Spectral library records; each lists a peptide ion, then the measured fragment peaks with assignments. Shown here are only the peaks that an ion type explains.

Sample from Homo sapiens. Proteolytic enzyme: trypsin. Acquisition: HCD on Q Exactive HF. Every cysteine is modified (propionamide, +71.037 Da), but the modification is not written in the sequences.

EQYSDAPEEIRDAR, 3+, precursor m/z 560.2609
136.076, int 100 [immonium Y];
175.119, int 38 [y1];
240.098, int 34 [b2-H2O];
246.156, int 81 [y2];
258.110, int 17 [b2];
493.257, int 32 [y8^2];
528.777, int 60 [y9^2];
586.287, int 45 [y10^2];
629.805, int 51 [y11^2];
702.333, int 8 [y12-H2O^2];
711.337, int 56 [y12^2];
968.479, int 8 [y8-NH3]
Conf.: almost certain, 99%